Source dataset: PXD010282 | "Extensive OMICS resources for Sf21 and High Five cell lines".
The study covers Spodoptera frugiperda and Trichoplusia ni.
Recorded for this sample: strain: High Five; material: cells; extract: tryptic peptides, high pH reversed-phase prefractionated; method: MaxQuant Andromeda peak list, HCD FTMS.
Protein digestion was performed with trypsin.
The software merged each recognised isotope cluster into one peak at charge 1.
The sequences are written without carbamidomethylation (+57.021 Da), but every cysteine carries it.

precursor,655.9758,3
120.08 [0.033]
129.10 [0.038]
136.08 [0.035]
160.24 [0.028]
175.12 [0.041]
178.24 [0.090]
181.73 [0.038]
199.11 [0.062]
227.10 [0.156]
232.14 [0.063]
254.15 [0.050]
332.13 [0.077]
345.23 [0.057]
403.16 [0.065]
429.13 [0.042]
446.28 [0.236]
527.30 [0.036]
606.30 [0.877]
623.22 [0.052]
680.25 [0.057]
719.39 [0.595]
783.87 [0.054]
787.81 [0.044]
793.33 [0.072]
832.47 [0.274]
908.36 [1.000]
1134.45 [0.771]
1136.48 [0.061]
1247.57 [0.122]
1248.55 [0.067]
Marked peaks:
* 175.12 = y1+
* 232.14 = y2+
* 345.23 = y3+
* 446.28 = y4+
* 606.30 = y5+
* 719.39 = y6+
* 832.47 = y7+
* 623.22 = b5+
* 680.25 = b6+
* 793.33 = b7+
* 908.36 = b8+
* 1134.45 = b10+
* 199.11 = internal-PE-CO
* 227.10 = internal-PE
Peptide matches:
#1 CIDN(-nh3)HGLDPELLCTLGR 70%